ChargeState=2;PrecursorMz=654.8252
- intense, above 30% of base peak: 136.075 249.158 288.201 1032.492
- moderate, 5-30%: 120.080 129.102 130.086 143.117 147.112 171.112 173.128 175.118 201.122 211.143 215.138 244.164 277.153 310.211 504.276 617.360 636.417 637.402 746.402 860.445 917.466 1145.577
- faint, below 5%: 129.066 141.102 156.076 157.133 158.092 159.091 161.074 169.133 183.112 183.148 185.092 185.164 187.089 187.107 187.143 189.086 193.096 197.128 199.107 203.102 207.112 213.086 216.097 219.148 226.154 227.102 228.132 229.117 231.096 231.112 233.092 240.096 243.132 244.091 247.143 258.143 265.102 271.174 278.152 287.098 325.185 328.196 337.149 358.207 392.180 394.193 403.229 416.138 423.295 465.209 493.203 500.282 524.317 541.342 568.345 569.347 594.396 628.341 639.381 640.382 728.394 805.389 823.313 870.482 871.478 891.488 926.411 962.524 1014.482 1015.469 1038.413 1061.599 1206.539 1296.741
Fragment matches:
- y1 +R, 175.118
- y2 +L, 288.201
- y3 +D, 403.229
- y4 +T, 504.276
- y5 +I, 617.360
- y6 +E, 746.402
- y7 +N, 860.445
- y8 +G, 917.466
- y9 +D, 1032.492
- y10 +L, 1145.577
- b2 +YL, 277.153
- b3 +D, 392.180
- y1-NH3, 158.092
- y2-NH3, 271.174
- y6-H2O, 728.394
- y9-H2O, 1014.482
- y9-NH3, 1015.469
- a2, 249.158
- internal-IT-CO, 187.143
- internal-IT-H2O, 197.128
- internal-LD-CO, 201.122
- internal-IT, 215.138
- internal-NE-CO, 216.097
- internal-LD, 229.117
- internal-EI, 243.132
- internal-NE, 244.091
- internal-DGN, 287.098
- internal-DGNE, 416.138
- Imm-Y, 136.075
Proposed peptide: YLDGNEITDLR
Posterior probability: 99%
Alternative assignments: none
Modifications: none | Formula: C56H89N15O21 | Calculated monoisotopic mass: 1307.6357 Da | Share of listed intensity explained: 61% | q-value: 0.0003 | Protein's organism: Mus musculus | Precursor neutral mass: 1307.636 Da | Termini: one end was not made by the enzyme | Residues the ladder does not order: none

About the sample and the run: The material is from Mus musculus. The sample: strain: C57BL/6J; material: quadriceps muscle; extract: multiplexed kinase inhibitor bead enrichment. Digestion enzyme: trypsin. Acquired on Q Exactive HF with HCD.